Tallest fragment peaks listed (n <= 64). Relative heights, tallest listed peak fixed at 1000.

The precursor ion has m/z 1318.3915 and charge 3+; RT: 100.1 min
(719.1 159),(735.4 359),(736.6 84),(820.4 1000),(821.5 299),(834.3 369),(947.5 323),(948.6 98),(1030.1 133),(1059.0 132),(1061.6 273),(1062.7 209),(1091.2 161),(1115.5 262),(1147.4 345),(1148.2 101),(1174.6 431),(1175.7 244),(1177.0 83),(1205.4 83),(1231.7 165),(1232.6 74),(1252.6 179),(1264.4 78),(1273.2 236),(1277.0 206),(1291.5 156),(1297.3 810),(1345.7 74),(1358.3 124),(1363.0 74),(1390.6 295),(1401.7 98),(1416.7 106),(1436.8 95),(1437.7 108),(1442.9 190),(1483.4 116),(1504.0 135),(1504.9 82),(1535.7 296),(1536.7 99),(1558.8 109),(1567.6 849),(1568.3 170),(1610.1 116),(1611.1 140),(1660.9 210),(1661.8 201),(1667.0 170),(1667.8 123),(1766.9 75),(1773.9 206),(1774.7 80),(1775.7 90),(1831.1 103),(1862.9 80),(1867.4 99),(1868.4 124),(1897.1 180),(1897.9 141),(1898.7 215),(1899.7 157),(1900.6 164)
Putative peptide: [TMTpro]-TITDVINIGIGGSDLGPLM[Oxidation]VTEALK[TMTpro]PYSSGGPR
Probability correct: 90%
PTMs: a TMTpro tag on the N-terminus, oxidation on M19 and a TMTpro tag on K25
Formula: C162[13C]14H292N40[15N]4O55S
Calculated monoisotopic mass: 3952.1476 Da
Precursor mass error: +1.3 ppm
Share of listed intensity explained: 60%
Taxon: Homo sapiens
Neutral mass: 3952.153 Da
Assignments:
(719.1 159) <y11++>,(735.4 359) <b4>,(736.6 84) <b4 isotope>,(820.4 1000) <y8>,(821.5 299) <y8 isotope>,(834.3 369) <b5 or y13++>,(947.5 323) <b6>,(948.6 98) <b6 isotope>,(1030.1 133) <?>,(1059.0 132) <?>,(1061.6 273) <b7>,(1062.7 209) <b7 isotope>,(1091.2 161) <?>,(1115.5 262) <?>,(1147.4 345) <y19++>,(1148.2 101) <?>,(1174.6 431) <b8>,(1175.7 244) <b8 isotope>,(1177.0 83) <?>,(1205.4 83) <?>,(1231.7 165) <b9>,(1232.6 74) <b9 isotope>,(1252.6 179) <y9>,(1264.4 78) <?>,(1273.2 236) <?>,(1277.0 206) <y22++>,(1291.5 156) <?>,(1297.3 810) <?>,(1345.7 74) <?>,(1358.3 124) <?>,(1363.0 74) <?>,(1390.6 295) <y25++>,(1401.7 98) <b11>,(1416.7 106) <?>,(1436.8 95) <y11>,(1437.7 108) <y26-H2O++>,(1442.9 190) <?>,(1483.4 116) <?>,(1504.0 135) <y27++>,(1504.9 82) <?>,(1535.7 296) <?>,(1536.7 99) <?>,(1558.8 109) <?>,(1567.6 849) <b25++>,(1568.3 170) <?>,(1610.1 116) <y29++>,(1611.1 140) <?>,(1660.9 210) <b14>,(1661.8 201) <b14 isotope>,(1667.0 170) <y13>,(1667.8 123) <y13 isotope>,(1766.9 75) <?>,(1773.9 206) <b15>,(1774.7 80) <b15 isotope>,(1775.7 90) <?>,(1831.1 103) <b16>,(1862.9 80) <?>,(1867.4 99) <?>,(1868.4 124) <?>,(1897.1 180) <?>,(1897.9 141) <?>,(1898.7 215) <?>,(1899.7 157) <?>,(1900.6 164) <?>

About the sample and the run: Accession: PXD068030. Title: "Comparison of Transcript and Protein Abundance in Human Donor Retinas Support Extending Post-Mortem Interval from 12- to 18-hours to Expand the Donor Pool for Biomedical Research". The sample is from Homo sapiens. Sample conditions: material: retina (macular punch inferior to fovea); mixed in multiplex: post-mortem interval 12 h and 18 h, 7 donors; fraction: high pH fraction 34% acetonitrile. The enzyme used for digestion was trypsin. Fragmentation was carried out by CID, with Orbitrap Eclipse as the instrument. Fragment m/z values are accurate only to about 0.5.